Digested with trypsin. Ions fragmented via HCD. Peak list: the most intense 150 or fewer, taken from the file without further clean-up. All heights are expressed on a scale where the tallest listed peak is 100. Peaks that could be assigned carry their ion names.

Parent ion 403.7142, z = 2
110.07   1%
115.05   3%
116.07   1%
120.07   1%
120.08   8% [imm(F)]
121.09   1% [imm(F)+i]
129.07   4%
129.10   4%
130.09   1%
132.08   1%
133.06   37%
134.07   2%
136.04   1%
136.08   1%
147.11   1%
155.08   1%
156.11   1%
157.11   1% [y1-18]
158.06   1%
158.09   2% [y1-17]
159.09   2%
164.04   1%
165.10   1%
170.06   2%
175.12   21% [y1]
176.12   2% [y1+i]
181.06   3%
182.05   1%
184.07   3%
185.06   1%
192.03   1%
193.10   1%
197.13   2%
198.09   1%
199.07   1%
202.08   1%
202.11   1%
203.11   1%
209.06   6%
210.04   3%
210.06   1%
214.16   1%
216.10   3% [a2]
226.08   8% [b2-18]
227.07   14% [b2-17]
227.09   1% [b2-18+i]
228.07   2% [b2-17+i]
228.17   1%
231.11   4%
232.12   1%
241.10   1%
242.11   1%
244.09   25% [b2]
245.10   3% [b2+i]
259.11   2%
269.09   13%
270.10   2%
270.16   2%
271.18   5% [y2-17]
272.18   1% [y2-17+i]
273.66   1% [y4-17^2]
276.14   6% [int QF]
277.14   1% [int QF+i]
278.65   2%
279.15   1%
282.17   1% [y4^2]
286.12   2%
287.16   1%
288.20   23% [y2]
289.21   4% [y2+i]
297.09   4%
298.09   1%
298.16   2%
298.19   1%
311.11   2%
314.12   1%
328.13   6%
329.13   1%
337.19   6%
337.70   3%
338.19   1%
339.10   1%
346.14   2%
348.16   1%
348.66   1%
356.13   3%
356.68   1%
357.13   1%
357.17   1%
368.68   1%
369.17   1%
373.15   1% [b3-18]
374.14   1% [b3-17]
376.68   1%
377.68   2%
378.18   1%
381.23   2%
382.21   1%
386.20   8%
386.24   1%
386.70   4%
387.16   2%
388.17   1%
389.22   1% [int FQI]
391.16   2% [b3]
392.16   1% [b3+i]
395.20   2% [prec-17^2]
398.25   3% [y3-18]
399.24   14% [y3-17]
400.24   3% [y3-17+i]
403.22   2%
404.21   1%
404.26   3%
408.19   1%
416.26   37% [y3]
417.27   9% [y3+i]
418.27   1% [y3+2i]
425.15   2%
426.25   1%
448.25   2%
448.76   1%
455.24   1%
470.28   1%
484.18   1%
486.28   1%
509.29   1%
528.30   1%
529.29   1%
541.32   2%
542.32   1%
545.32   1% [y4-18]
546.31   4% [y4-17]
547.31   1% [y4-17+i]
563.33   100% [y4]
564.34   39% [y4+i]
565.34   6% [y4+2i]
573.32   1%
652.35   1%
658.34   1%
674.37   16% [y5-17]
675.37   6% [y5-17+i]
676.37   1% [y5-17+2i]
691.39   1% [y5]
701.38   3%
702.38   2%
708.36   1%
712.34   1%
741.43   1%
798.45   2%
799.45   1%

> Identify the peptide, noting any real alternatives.
DQFQIR
How sure: 95%
Alternative assignments: none found

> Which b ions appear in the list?
b2 and b3.

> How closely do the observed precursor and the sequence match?
Referenced to the computed m/z of 403.7114, the error is +6.9 ppm.

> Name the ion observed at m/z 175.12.
The m/z 175.12 peak is y1, meaning the last residue (R), charge 1+.